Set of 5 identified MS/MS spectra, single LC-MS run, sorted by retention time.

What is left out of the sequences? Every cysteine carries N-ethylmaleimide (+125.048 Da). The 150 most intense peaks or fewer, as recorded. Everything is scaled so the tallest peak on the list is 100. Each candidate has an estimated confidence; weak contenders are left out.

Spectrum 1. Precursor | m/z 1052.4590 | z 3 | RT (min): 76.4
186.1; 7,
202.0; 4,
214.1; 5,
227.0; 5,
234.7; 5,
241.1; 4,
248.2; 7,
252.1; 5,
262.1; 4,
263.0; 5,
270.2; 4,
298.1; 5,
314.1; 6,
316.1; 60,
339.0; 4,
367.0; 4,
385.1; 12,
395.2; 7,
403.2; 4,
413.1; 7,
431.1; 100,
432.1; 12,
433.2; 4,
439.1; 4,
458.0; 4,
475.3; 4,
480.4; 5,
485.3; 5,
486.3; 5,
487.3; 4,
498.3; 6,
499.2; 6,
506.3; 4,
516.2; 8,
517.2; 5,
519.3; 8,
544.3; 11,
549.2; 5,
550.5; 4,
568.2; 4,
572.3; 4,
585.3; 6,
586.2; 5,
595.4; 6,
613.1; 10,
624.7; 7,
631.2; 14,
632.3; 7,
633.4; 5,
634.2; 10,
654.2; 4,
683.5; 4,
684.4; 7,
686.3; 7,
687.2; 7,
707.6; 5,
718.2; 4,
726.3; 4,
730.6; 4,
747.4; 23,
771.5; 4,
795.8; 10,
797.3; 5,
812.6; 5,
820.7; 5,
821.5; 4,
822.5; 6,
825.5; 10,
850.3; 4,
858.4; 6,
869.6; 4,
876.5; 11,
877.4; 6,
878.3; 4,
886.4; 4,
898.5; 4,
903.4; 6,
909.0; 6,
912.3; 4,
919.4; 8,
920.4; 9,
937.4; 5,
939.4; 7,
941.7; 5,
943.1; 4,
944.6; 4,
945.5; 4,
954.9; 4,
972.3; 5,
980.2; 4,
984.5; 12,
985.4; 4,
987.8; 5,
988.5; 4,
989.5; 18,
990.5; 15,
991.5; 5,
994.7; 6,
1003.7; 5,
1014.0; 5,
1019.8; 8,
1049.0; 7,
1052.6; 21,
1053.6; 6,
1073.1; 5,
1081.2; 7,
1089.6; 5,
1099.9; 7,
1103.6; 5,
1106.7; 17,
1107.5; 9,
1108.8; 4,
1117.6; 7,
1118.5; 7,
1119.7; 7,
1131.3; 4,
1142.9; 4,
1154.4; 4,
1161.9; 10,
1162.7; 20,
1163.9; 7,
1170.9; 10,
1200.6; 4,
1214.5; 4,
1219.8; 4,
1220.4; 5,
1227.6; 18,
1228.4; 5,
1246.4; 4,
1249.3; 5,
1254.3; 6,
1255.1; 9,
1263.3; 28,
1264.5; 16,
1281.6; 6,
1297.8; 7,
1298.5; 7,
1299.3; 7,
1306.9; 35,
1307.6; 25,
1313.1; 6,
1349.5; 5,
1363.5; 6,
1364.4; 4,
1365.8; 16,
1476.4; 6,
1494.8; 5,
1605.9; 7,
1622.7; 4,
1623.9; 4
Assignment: [Gln->pyro-Glu]-QGM[Oxidation]DLSANQDEETDQETFQLEIDRDTK (99%)
PTMs: cyclisation to pyroglutamate on the N-terminus and oxidation on M3; Explained intensity: 39%; Residues whose order the peaks leave open: Q1-M3, E12-D14, T17-F18, R24-D25, T26-K27
Matched peaks: 248.2 -> y2, 298.1 -> b3-H2O, 316.1 -> b3, 431.1 -> b4, 432.1 -> b4 13C, 519.3 -> y4, 544.3 -> b5, 631.2 -> b6, 632.3 -> b6 13C, 634.2 -> y5, 747.4 -> y6, 858.4 -> y7-H2O, 876.5 -> y7, 877.4 -> y7 13C, 984.5 -> y16^2, 989.5 -> y8, 1019.8 -> b18^2, 1049.0 -> y17^2, 1106.7 -> y18^2, 1117.6 -> y9, 1170.9 -> y19^2, 1227.6 -> y20^2, 1263.3 -> y21^2, 1306.9 -> y22^2, 1365.8 -> y11, 1494.8 -> y12, 1622.7 -> y13, 1623.9 -> y13 13C

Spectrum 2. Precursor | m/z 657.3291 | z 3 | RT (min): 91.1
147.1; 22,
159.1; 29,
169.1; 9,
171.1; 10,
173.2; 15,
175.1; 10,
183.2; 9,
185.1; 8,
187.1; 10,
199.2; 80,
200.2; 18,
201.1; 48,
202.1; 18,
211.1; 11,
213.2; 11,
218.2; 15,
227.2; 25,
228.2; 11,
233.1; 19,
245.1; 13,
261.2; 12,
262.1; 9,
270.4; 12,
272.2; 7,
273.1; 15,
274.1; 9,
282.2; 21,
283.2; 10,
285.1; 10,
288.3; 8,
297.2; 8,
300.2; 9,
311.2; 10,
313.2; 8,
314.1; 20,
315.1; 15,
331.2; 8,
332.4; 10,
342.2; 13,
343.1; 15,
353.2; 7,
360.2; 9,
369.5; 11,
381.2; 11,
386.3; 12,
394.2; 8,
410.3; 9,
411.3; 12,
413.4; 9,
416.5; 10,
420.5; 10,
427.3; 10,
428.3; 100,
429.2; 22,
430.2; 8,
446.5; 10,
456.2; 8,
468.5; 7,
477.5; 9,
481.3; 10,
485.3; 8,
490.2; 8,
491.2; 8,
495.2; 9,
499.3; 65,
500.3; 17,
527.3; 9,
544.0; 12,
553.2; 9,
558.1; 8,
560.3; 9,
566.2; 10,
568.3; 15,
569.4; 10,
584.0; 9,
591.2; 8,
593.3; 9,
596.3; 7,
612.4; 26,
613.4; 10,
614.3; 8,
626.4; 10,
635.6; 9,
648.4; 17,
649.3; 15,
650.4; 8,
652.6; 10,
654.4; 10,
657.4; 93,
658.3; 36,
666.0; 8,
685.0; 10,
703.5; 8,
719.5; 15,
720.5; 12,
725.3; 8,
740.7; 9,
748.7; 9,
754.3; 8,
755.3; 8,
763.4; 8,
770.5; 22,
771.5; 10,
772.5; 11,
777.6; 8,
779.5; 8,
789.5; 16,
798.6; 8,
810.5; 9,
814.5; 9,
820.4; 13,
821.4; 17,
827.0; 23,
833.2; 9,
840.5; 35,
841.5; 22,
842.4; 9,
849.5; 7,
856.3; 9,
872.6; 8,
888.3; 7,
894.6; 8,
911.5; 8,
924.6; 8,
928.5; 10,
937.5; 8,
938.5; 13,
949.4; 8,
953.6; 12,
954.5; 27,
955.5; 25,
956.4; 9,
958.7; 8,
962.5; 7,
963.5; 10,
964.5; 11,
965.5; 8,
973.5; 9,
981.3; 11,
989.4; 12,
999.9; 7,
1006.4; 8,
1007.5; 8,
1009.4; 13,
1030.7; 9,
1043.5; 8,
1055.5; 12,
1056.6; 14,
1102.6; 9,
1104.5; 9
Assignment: IISNASCTTNCLAPLAK (99%)
PTMs: only the fixed ones; Explained intensity: 26%; Residues whose order the peaks leave open: S3-T9, L12-P14
Matched peaks: 147.1 -> y1, 199.2 -> a2, 201.1 -> y2-NH3, 218.2 -> y2, 227.2 -> b2, 313.2 -> y3-H2O, 331.2 -> y3, 410.3 -> b4-H2O or y4-H2O, 411.3 -> b4-NH3 or y4-NH3, 428.3 -> y4 or b4, 481.3 -> b5-H2O or y5-H2O, 499.3 -> y5 or b5, 612.4 -> y6, 613.4 -> y6 13C, 840.5 -> y7, 841.5 -> y7 13C, 872.6 -> y15^2, 937.5 -> y8-NH3, 954.5 -> y8

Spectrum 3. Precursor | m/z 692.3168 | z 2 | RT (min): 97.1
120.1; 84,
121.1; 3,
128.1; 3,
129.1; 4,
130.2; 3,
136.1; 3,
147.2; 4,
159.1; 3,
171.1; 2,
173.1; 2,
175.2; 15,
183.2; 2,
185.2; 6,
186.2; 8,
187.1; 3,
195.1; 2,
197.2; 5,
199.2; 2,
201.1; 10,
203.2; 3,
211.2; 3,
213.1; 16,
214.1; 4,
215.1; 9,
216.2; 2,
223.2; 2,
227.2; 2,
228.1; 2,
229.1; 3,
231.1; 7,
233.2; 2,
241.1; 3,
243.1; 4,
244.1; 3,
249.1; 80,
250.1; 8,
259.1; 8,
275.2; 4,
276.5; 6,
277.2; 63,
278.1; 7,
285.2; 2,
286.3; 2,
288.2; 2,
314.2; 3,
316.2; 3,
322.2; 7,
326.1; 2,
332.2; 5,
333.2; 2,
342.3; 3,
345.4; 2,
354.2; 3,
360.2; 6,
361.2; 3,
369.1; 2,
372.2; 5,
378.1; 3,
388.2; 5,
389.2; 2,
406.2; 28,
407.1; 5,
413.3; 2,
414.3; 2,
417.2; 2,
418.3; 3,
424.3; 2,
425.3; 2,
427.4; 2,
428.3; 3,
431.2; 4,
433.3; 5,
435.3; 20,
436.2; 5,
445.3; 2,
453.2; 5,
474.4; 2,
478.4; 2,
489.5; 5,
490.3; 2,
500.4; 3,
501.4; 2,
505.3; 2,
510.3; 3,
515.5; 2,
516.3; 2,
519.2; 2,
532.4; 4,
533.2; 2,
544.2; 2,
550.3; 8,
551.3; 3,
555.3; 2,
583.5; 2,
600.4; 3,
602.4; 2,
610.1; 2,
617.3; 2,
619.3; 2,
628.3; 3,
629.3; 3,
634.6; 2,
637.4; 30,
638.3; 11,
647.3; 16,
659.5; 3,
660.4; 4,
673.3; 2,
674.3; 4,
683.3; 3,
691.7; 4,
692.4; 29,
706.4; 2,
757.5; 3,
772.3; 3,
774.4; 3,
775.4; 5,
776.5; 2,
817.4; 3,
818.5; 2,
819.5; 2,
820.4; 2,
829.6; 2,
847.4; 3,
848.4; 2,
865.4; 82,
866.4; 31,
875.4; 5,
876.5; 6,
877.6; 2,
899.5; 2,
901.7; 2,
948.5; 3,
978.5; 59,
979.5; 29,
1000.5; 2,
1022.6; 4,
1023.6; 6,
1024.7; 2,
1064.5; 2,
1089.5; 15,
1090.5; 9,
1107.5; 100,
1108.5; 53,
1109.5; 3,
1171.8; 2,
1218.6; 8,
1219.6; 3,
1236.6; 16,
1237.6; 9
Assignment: FEELCSDLFR (99%)
PTMs: only the fixed ones; Explained intensity: 58%; Residues whose order the peaks leave open: none
Matched peaks: 175.2 -> y1, 249.1 -> a2, 259.1 -> b2-H2O, 277.2 -> b2, 322.2 -> y2, 378.1 -> a3, 388.2 -> b3-H2O, 406.2 -> b3, 407.1 -> b3 13C, 435.3 -> y3, 436.2 -> y3 13C, 519.2 -> b4, 550.3 -> y4, 551.3 -> y4 13C, 637.4 -> y5, 638.3 -> y5 13C, 847.4 -> y6-H2O, 865.4 -> y6, 866.4 -> y6 13C, 978.5 -> y7, 979.5 -> y7 13C, 1089.5 -> y8-H2O, 1090.5 -> y8-H2O 13C, 1107.5 -> y8, 1108.5 -> y8 13C, 1218.6 -> y9-H2O, 1236.6 -> y9, 1237.6 -> y9 13C

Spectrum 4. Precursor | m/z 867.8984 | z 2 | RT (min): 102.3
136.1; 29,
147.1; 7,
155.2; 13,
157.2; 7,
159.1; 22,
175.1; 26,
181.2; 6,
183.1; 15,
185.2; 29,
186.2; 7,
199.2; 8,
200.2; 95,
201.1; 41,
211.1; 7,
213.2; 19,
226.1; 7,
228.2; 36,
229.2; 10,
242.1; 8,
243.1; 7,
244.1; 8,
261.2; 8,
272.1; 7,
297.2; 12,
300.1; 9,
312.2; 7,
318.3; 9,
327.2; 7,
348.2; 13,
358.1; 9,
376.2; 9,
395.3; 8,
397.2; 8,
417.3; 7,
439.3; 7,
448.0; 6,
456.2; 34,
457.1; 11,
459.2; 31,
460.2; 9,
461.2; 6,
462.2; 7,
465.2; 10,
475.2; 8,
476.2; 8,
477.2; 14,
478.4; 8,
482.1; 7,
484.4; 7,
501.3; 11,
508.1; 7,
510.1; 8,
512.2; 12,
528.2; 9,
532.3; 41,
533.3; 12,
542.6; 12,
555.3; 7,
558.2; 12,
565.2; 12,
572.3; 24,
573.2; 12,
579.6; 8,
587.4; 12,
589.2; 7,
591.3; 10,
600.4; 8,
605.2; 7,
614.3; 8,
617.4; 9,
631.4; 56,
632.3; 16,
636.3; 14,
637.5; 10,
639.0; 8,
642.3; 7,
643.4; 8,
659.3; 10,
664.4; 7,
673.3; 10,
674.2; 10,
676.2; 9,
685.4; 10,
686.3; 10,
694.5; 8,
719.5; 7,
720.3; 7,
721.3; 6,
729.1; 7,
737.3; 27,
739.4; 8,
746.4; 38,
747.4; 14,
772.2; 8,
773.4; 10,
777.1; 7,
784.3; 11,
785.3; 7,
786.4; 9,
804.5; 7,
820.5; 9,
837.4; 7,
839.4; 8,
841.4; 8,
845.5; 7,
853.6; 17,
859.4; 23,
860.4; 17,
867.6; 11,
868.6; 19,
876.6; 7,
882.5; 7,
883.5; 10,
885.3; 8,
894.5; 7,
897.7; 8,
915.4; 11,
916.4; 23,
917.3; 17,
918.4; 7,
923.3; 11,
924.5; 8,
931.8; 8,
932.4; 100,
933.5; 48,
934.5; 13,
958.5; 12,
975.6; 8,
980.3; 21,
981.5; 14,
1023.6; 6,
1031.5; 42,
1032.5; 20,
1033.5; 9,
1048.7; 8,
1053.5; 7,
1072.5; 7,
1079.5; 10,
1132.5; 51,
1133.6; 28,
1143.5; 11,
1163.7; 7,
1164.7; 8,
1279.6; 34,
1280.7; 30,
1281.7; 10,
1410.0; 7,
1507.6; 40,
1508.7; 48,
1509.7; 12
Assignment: NICFTVWDVGGQDR (99%)
PTMs: only the fixed ones; Explained intensity: 40%; Residues whose order the peaks leave open: N1-I2, G11-D13
Matched peaks: 157.2 -> y1-H2O, 159.1 -> Imm-W, 175.1 -> y1, 200.2 -> a2, 211.1 -> b2-NH3, 228.2 -> b2, 272.1 -> y2-H2O, 439.3 -> b3-NH3, 456.2 -> b3, 457.1 -> b3 13C, 475.2 -> y4, 532.3 -> y5, 533.3 -> y5 13C, 614.3 -> y6-NH3, 631.4 -> y6, 632.3 -> y6 13C, 686.3 -> b5-H2O, 746.4 -> y7, 747.4 -> y7 13C, 786.4 -> b6-NH3, 915.4 -> y8-NH3, 932.4 -> y8, 933.5 -> y8 13C, 1031.5 -> y9, 1032.5 -> y9 13C, 1132.5 -> y10, 1133.6 -> y10 13C, 1279.6 -> y11, 1280.7 -> y11 13C, 1507.6 -> y12

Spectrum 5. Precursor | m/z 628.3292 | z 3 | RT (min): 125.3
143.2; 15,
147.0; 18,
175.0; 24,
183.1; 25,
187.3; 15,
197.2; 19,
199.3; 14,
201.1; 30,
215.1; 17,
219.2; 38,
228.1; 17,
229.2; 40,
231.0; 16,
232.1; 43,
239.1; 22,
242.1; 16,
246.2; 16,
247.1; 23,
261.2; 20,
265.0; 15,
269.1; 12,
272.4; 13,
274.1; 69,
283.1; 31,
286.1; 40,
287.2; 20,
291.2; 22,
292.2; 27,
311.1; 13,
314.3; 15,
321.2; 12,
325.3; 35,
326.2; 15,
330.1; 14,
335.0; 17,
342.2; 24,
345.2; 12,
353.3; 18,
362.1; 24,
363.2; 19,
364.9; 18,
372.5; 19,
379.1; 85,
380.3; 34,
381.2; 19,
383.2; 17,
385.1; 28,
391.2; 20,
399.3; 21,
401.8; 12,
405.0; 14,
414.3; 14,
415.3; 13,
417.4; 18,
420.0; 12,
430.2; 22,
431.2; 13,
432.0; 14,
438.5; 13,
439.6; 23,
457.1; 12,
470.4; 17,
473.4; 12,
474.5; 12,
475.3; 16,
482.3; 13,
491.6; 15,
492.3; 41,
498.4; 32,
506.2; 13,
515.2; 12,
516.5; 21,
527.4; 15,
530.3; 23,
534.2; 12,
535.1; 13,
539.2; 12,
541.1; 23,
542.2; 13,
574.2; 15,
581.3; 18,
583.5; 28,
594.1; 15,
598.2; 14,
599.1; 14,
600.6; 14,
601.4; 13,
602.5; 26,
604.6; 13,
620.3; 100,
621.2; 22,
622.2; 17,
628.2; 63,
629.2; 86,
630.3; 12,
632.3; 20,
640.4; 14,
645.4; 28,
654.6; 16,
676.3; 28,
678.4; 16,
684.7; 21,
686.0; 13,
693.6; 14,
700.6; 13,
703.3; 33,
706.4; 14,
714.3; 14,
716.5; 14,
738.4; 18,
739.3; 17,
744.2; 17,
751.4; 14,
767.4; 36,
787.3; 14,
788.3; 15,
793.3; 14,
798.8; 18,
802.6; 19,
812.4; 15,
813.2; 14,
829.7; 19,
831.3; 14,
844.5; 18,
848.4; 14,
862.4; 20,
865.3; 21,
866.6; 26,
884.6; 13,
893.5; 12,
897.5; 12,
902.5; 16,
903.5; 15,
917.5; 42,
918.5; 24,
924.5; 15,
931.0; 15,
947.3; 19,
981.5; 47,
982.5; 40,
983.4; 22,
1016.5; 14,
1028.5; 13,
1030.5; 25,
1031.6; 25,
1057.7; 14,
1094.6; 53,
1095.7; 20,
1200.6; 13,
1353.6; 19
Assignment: GSFVDLGILDVM[Oxidation]QIFGR (99%)
PTMs: oxidation on M12; Explained intensity: 23%; Residues whose order the peaks leave open: G1-F3, L6-G7, D10-V11
Matched peaks: 175.0 -> y1, 215.1 -> y2-NH3, 232.1 -> y2, 274.1 -> b3-H2O, 292.2 -> b3, 379.1 -> y3, 391.2 -> b4, 475.3 -> y4-NH3, 492.3 -> y4, 506.2 -> b5, 604.6 -> y10^2, 620.3 -> y5, 621.2 -> y5 13C, 632.3 -> b12^2, 676.3 -> b7, 767.4 -> y6, 848.4 -> y7-H2O, 902.5 -> b9, 981.5 -> y8, 1094.6 -> y9, 1095.7 -> y9 13C

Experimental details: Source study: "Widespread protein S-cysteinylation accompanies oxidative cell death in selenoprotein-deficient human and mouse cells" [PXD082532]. The study covers Homo sapiens and Mus musculus. In situ TCA precipitation, lysis with NEM thiol blocking, acetone re-precipitation, in-gel trypsin digestion; C18 nanoLC 130-min gradient, Orbitrap Fusion Lumos with FAIMS (-40/-55/-70 V), DDA with HCD and ion-trap MS2. Conditions of this sample: extract: in-gel tryptic digest. Protease for the digest: trypsin. Setup: Orbitrap Fusion Lumos, HCD. Fragment masses are of low resolution, good to about 0.5 m/z.